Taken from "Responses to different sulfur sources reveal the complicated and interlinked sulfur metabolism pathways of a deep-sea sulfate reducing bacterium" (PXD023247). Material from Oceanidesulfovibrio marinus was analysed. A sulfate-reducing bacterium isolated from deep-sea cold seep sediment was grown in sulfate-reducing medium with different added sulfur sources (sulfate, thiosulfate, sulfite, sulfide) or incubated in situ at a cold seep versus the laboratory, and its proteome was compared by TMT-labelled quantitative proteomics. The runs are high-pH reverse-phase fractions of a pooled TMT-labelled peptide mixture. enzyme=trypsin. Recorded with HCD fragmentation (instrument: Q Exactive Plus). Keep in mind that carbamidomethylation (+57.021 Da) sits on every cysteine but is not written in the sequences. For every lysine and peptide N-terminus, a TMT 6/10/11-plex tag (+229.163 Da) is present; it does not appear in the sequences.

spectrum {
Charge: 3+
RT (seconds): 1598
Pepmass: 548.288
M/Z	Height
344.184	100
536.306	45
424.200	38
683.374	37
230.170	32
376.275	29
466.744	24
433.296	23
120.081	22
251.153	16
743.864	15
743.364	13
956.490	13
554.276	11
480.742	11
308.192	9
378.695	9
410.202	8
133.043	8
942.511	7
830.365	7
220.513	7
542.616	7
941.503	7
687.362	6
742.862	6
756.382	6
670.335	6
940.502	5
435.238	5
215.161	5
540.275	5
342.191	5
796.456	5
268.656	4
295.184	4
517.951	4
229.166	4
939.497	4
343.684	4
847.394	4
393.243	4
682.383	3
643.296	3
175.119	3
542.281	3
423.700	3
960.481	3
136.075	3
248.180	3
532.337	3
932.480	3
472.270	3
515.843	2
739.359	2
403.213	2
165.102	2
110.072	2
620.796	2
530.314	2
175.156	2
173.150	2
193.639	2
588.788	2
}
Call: RDADCIFCK - 0.99
Mods: only the fixed ones
Molecular formula: C64[13C]8H117N17[15N]2O20S2
Explained intensity: 65%
Bonds covered: 7 of 8
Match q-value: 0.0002
Species: Oceanidesulfovibrio marinus
Order taken from the database: A3-D4
Matched peaks: 376.275 y(1)+, 536.306 y(2)+, 268.656 y(2)++, 683.374 y(3)+, 342.191 y(3)++, 796.456 y(4)+, 956.490 y(5)+, 193.639 b(1)++, 251.153 b(2)++, 687.362 b(4)+, 344.184 b(4)++, 847.394 b(5)+, 424.200 b(5)++, 960.481 b(6)+, 480.742 b(6)++, 554.276 b(7)++, 670.335 b(4)-NH3+, 830.365 b(5)-NH3+, 932.480 a(6)+, 542.281 precursor-H2O+++, 542.616 precursor-NH3+++, 120.081 F immonium, 133.043 C(cam) immonium, 230.170 cleaved tag